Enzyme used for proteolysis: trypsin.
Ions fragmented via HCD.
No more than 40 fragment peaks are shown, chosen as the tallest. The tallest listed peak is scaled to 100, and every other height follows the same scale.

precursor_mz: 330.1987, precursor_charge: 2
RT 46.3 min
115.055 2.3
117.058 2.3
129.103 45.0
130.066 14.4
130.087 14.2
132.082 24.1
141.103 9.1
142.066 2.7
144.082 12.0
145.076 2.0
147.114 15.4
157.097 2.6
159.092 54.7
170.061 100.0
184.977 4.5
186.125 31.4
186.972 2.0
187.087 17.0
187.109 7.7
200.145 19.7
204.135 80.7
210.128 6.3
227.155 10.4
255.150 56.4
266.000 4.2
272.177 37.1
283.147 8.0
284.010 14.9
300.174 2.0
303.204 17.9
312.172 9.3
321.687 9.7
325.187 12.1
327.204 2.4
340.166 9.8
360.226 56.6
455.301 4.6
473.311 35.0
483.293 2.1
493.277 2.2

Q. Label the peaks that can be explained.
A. y1 147.114, y2 204.135, y3 303.204, y4 360.226, y5 473.311, b2 300.174, y1-H2O 129.103, y1-NH3 130.087, y2-H2O 186.125, y2-NH3 187.109, a2 272.177, prec-NH3 2+ 321.687, internal GV 157.097, internal IGVG 327.204, immonium W 159.092

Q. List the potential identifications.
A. WIGVGK (confidence 0.99)

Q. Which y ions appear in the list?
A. y1, y2, y3, y4 and y5.

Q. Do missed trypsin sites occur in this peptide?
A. Missed sites: 0.

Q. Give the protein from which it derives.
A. Adenylosuccinate synthetase isozyme 2 (ADSS2, P30520), residues 442 to 447.